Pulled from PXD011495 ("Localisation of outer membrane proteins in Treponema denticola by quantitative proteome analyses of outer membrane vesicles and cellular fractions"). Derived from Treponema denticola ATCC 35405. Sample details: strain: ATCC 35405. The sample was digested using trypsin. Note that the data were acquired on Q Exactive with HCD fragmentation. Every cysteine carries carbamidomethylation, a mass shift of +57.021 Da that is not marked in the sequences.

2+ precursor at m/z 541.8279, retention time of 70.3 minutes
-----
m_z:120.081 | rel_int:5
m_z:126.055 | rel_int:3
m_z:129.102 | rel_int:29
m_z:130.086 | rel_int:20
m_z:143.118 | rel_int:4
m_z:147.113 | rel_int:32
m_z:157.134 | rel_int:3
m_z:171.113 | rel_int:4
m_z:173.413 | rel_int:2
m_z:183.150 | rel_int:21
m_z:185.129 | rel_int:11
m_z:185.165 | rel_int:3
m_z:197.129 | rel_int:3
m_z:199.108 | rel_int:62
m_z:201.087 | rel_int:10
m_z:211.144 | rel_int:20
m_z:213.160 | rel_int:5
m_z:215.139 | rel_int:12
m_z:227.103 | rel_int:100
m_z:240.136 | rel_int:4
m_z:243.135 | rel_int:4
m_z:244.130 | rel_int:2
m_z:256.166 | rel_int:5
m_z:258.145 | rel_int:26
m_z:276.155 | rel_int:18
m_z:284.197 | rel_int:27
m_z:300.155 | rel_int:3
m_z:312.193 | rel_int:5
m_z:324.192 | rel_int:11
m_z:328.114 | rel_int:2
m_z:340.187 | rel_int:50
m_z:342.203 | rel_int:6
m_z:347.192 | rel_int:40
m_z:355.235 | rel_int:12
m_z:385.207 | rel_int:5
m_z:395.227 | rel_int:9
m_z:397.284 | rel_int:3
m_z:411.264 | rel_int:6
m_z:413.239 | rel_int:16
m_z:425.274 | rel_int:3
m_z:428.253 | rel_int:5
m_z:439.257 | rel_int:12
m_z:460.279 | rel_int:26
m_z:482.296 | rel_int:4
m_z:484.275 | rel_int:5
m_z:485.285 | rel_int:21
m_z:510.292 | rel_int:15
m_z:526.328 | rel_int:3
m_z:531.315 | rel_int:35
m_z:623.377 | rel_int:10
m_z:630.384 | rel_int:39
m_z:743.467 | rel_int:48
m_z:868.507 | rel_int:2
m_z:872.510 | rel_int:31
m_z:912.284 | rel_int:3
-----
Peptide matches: {"LPEIVALAEK": 0.99}
Elemental formula: C50H87N11O15; Theoretical neutral mass: 1081.6383 Da; Bond coverage: 9 of 9; From protein: 8-amino-7-oxononanoate synthase (TDE_2194, Q73KM3)
Fragment assignments:
129.102: y1-H2O
130.086: y1-NH3
143.118: internal VA-CO
147.113: y1
157.134: internal AL-CO
171.113: internal VA
183.150: a2
185.129: internal AL
185.165: internal IV-CO
199.108: internal PE-CO
201.087: internal AE
211.144: b2
213.160: internal IV
215.139: internal EI-CO
227.103: internal PE
243.135: internal EI
256.166: internal ALA
258.145: y2-H2O
276.155: y2
284.197: internal IVA
312.193: a3
324.192: internal EIV-H2O
340.187: b3
342.203: internal EIV
347.192: y3
355.235: internal VALA
385.207: internal ALAE
397.284: internal IVAL
413.239: internal EIVA
439.257: internal PEIV
460.279: y4
485.285: y9 2+
510.292: internal PEIVA
531.315: y5
623.377: b6
630.384: y6
743.467: y7
872.510: y8